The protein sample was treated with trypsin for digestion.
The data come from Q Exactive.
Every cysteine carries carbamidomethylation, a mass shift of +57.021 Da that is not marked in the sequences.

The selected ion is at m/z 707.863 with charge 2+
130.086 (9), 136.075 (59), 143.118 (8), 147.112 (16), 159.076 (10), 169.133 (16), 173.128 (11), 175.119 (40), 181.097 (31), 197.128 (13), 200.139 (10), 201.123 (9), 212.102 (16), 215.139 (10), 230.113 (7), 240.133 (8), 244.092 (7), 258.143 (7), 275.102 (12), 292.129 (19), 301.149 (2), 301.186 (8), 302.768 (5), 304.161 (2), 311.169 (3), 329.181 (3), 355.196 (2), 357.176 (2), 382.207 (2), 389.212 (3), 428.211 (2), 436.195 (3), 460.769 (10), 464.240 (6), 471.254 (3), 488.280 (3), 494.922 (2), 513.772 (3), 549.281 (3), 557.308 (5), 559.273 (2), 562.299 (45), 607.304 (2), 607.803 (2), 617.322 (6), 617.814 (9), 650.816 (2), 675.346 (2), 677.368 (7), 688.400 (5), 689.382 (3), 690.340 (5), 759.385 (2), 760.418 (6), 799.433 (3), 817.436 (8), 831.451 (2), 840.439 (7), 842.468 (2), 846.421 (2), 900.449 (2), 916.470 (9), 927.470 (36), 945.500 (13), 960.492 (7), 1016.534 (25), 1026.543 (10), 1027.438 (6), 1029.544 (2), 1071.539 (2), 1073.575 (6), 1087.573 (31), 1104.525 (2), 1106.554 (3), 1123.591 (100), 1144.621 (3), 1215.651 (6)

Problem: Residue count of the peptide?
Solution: 11 amino acid residues.

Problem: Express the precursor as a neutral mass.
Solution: Subtract 1.00728 from the m/z and multiply the result by 2: 1413.711 Da.

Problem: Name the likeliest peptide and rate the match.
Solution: YQPVSYKLCTR - very strong

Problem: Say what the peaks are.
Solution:
  136.075 Imm-Y
  169.133 int. PV-CO
  175.119 y1
  197.128 int. PV
  275.102 b2-NH3
  292.129 b2
  436.195 y3
  464.240 y7²⁺
  513.772 y8²⁺
  549.281 y4
  562.299 y9²⁺
  617.322 y10-H2O²⁺
  617.814 y10-NH3²⁺
  688.400 int. PVSYKL
  840.439 y6
  927.470 y7
  1026.543 y8
  1123.591 y9

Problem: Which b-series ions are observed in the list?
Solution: b2.

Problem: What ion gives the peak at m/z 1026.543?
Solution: m/z 1026.543 is y8: the last 8 residues (VSYKLCTR), charge 1+.

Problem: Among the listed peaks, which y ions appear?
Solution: y1, y3, y4, y6, y7, y8 and y9.

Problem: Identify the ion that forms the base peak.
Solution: The peak at m/z 1123.591 belongs to y9, i.e. the last 9 residues (PVSYKLCTR), charge 1+.